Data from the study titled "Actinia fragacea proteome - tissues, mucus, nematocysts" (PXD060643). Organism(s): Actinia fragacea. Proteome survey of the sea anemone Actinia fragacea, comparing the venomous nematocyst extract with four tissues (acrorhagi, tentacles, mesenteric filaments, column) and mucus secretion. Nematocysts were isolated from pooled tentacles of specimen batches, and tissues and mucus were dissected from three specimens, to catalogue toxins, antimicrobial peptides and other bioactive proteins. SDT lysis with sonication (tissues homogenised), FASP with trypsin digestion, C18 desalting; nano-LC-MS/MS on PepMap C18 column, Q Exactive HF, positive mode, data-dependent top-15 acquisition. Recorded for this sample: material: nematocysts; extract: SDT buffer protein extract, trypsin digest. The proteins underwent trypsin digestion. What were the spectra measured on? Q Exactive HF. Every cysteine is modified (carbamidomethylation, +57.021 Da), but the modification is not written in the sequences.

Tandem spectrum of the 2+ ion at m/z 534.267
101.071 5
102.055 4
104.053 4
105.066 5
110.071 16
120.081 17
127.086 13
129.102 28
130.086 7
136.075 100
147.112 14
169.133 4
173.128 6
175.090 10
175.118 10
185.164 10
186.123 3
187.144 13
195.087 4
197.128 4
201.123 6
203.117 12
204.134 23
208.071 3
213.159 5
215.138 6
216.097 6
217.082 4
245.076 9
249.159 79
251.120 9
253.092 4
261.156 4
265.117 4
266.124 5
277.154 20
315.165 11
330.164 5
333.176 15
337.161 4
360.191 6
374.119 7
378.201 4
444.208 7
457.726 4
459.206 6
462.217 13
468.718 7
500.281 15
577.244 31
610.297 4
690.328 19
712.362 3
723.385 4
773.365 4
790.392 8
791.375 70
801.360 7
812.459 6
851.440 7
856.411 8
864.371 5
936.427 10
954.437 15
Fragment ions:
* 147.112 = y1
* 204.134 = y2
* 333.176 = y3
* 462.217 = y4
* 577.244 = y5
* 690.328 = y6
* 791.375 = y7
* 954.437 = y8
* 277.154 = b2
* 378.201 = b3
* 129.102 = y1-18
* 130.086 = y1-17
* 186.123 = y2-18
* 315.165 = y3-18
* 444.208 = y4-18
* 773.365 = y7-18
* 936.427 = y8-18
* 468.718 = y8-18^2
* 360.191 = b3-18
* 249.159 = a2
* 187.144 = TI-28 internal
* 197.128 = TI-18 internal
* 215.138 = TI internal
* 217.082 = DE-28 internal
* 245.076 = DE internal
* 265.117 = YT internal
* 330.164 = TID internal
* 374.119 = DEE internal
* 459.206 = TIDE internal
* 102.055 = imm. E
* 136.075 = imm. Y
ID: LYTIDEEGK, 0.99
Mods: none
Matched intensity: 70%
Backbone bonds with an ion: 8 of 8
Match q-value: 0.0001
Residues the ladder does not order: none